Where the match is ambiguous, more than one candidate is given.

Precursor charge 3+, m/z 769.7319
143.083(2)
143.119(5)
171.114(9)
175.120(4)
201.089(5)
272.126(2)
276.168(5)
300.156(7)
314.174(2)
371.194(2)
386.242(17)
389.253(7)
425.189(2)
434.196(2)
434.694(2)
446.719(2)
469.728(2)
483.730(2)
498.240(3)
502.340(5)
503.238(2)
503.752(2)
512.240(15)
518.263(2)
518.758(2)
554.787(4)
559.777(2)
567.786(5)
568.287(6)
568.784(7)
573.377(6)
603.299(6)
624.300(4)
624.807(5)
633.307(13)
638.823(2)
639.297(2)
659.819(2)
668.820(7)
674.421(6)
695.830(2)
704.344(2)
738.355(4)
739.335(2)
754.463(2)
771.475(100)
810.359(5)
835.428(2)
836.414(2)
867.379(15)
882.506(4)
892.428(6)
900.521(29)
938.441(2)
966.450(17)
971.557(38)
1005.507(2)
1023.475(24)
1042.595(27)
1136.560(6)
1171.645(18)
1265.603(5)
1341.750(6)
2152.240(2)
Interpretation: MPHSAGGTAGVGLEAAEPTALLTR (confidence 99%)
Mods: none | Chemical formula: C98H163N29O33S | Theoretical neutral mass: 2306.1689 Da | Share of listed intensity explained: 88% | Bonds covered: 16 of 23 | Organism: Homo sapiens | Precursor neutral mass: 2306.174 Da
Matched peaks: y7+ at 771.475, y9+ at 971.557, y8+ at 900.521, y10+ at 1042.595, b12+ at 1023.475, y11+ at 1171.645, b11+ at 966.450, y7++ at 386.242, b10+ at 867.379, b12++ at 512.240, b14++ at 633.307, internal GL at 171.114, b15++ at 668.820, y3+ at 389.253, b13++ at 568.784, internal GLE at 300.156, y6+ at 674.421, y5+ at 573.377, y13+ at 1341.750, b13+ at 1136.560, internal GL-CO at 143.119, y4+ at 502.340, b9+ at 810.359, y2+ at 276.168, b14+ at 1265.603, internal EA at 201.089, b14-H2O++ M+1 at 624.807, y1+ at 175.120, y8-H2O+ at 882.506, b14-H2O++ at 624.300, internal EAA at 272.126, b12-H2O++ at 503.238, b13-H2O++ at 559.777, b11++ at 483.730, b10++ M+1 at 434.694, b15-H2O++ at 659.819, b10++ at 434.196, internal GLEA at 371.194, internal AA at 143.083, b10-H2O++ at 425.189, b8+ at 739.335, b16++ at 704.344, internal LEA at 314.174

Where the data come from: The sample under study is from Homo sapiens. Peptides were generated by digestion with trypsin. The technique used to fragment the peptides was HCD.